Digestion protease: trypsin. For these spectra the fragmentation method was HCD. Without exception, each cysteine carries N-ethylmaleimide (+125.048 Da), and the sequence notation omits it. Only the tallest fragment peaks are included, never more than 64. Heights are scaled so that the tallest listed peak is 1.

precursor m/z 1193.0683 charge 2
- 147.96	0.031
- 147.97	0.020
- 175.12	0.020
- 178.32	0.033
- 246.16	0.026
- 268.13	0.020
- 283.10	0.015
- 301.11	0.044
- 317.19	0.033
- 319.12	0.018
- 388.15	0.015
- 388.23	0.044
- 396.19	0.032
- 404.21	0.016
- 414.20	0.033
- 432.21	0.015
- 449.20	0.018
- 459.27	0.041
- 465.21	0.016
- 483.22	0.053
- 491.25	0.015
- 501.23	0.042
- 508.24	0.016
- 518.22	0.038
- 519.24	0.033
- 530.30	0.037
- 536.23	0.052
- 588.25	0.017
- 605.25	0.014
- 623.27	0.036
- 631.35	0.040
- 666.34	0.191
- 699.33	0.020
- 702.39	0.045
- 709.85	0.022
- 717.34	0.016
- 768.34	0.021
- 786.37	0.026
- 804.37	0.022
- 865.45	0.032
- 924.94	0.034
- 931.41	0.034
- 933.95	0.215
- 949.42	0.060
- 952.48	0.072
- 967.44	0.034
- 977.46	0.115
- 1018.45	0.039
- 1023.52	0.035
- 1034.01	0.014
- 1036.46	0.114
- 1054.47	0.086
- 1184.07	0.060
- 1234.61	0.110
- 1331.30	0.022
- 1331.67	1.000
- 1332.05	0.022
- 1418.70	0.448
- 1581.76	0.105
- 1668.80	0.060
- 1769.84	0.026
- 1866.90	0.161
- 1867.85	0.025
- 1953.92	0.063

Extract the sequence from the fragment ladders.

The precursor has m/z 1193.0683 and charge 2+, which gives a neutral mass of 2384.122 Da.

From a start of water plus a proton (19.018), the y ions read from the C-terminal end:
y1 175.12: +156.10 = R
y2 246.16: +71.04 = A
y3 317.19: +71.03 = A
y4 388.23: +71.04 = A
y5 459.27: +71.04 = A
y6 530.30: +71.03 = A
y7 631.35: +101.05 = T
y8 702.39: +71.04 = A
y9 865.45: +163.06 = Y
y10 952.48: +87.03 = S
y11 1023.52: +71.04 = A
y13 1234.61: +211.09 = a gap consistent with N + P
y14 1331.67: +97.06 = P
y15 1418.70: +87.03 = S
y16 1581.76: +163.06 = Y
y17 1668.80: +87.04 = S
y18 1769.84: +101.04 = T
y19 1866.90: +97.06 = P
y20 1953.92: +87.02 = S
The gap from the last y ion to the whole peptide (MH+) is 431.21, which corresponds to a stretch that the mass alone does not identify

b series, read from the N-terminus, beginning at a proton (1.007):
b? 319.12: +318.11 = a stretch that the mass alone does not identify
b? 432.21: +113.09 = L/I
b? 519.24: +87.03 = S
b? 717.34: +198.10 = a gap consistent with P + T
b? 804.37: +87.03 = S
b? 967.44: +163.07 = Y
b? 1054.47: +87.03 = S

That gives <gap 318.11>LSPTSYSP<gap 211.09>ASYATAAAAAR; these steps do not settle the rest. I and L are not distinguished.

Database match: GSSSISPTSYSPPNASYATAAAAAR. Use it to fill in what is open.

- GSSS: calculated 318.118, observed 318.11
- PN: calculated 211.096, observed 211.09
The whole peptide comes to 2384.124 Da, against 2384.122 measured.

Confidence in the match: confident
Marked peaks:
1331.67,y14
1418.70,y15
933.95,y19++
666.34,y14++
1866.90,y19
977.46,y20++
1036.46,b11-H2O
1234.61,y13
1581.76,y16
1054.47,b11
952.48,y10
1953.92,y20
1184.07,p-H2O++
949.42,b10-H2O
1668.80,y17
536.23,int(PTSYS)
702.39,y8
301.11,b4-H2O
388.23,y4
501.23,b6-H2O
459.27,y5
631.35,y7
530.30,y6
1023.52,y11
967.44,b10
924.94,y19-H2O++
414.20,b5-H2O
519.24,b6
317.19,y3
396.19,int(SPPN)
865.45,y9
786.37,b9-H2O
246.16,y2
1769.84,y18
709.85,y15++
804.37,b9
699.33,b8-H2O
175.12,y1
449.20,int(PTSY)
319.12,b4
404.21,a5
717.34,b8
432.21,b5
491.25,a6
1034.01,y21++